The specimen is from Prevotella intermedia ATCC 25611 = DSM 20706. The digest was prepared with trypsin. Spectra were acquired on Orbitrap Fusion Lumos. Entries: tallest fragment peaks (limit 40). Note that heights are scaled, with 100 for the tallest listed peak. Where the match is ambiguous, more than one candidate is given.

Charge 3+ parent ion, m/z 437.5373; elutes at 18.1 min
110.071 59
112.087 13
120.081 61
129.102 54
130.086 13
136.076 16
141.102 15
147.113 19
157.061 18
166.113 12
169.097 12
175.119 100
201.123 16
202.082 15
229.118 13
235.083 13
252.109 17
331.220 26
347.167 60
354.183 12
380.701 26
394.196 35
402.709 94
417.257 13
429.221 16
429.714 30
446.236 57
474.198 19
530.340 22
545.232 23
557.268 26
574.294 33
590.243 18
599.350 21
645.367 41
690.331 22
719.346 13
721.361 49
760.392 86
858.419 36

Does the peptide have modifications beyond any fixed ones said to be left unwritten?
No.

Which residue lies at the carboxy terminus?
Arginine, R.

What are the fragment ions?
175.119 (y1 +R), 347.167 (y3 +GD), 446.236 (y4 +V), 574.294 (y5 +Q), 721.361 (y6 +F), 858.419 (y7 +H), 429.714 (y7²⁺), 202.082 (b2 +SN), 590.243 (b5 +NHH), 557.268 (y5-NH3), 252.109 (int NH), 110.071 (imm(H)), 112.087 (imm(R-NH3)), 120.081 (imm(F))

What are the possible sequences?
SNNHHFQVGDR, probability 0.99

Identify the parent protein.
Transporter (CTM62_03300, A0A2D3L5V1), residues 345 to 355 (shared; other genes: 10).